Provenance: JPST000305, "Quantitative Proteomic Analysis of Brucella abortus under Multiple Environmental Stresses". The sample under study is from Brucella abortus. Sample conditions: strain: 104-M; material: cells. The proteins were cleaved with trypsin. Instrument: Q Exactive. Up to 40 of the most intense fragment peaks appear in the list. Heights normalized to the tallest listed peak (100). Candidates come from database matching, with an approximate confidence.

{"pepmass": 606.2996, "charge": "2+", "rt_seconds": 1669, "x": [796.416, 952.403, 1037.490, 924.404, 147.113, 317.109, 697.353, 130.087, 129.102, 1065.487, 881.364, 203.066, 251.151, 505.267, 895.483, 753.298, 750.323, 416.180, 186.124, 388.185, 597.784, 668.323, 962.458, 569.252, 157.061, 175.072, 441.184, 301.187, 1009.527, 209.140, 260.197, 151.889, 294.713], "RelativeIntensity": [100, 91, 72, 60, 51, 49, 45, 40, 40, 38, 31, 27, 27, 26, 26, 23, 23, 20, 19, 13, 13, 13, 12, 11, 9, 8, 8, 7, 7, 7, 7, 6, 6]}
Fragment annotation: {"y1-H2O": 129.102, "y1-NH3": 130.087, "y1": 147.113, "a2": 175.072, "b2": 203.066, "y2": 260.197, "b3": 317.109, "a4": 388.185, "b4": 416.180, "y9 2+": 505.267, "precursor-NH3 2+": 597.784, "y6": 697.353, "b7": 753.298, "y7": 796.416, "b8": 881.364, "y8": 895.483, "a9": 924.404, "b9": 952.403, "y9": 1009.527, "a10": 1037.490, "b10": 1065.487}
Best candidate: SDNVVSEQAIK with a sodium ion in place of a proton (+21.982 Da) (unlocalised)
Match confidence: 0.90
Close rivals: none in contention
Source protein: NADH-ubiquinone oxidoreductase 39 kd subunit (BAB2_1002, Q2YJP7) | Residues: 280-290 | Organism: Brucella abortus | Measured neutral mass: 1210.585 Da